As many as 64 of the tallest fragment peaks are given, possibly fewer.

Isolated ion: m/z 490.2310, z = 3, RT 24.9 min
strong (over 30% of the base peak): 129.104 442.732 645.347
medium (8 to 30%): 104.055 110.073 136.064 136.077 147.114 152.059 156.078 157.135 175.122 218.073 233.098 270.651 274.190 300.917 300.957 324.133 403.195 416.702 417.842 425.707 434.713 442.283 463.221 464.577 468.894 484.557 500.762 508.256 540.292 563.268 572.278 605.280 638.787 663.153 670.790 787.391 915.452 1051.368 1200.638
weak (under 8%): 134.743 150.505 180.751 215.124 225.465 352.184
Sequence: KMTEM[Oxidation]EYHEVR
Confidence in the match: high, 90%
Close rivals: KM[Oxidation]TEMEYHEVR - very low, 10%
The peaks do not settle the modification site.
Theoretical neutral mass: 1467.6486 Da
Precursor mass error: +15.3 ppm
Bonds covered: 7 of 10
From protein: Endonuclease MutS2 (mutS2, A0AAW9JPK1)
Protein's organism: Carnobacterium maltaromaticum
Order not fixed by the main ion series: T3-M5, H8-E9
Ion assignments, taking the likeliest candidate:
- 670.790: y(10)^2
- 110.073: imm. H
- 540.292: y(4)
- 136.077: imm. Y
- 274.190: y(2)
- 175.122: y(1)
- 484.557: prec-NH3^3
- 270.651: y(4)^2
- 416.702: y(6)^2
- 468.894: prec-CH4SO^3
- 605.280: y(9)^2
- 638.787: b(10)-H2O^2
- 104.055: imm. M
- 352.184: y(5)^2

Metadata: Experimental condition: material: bacterial cells; medium: meat simulation medium; time: exponential growth phase. The peptides result from digestion with trypsin. Fragment spectra were generated by HCD and measured on Q Exactive HF-X.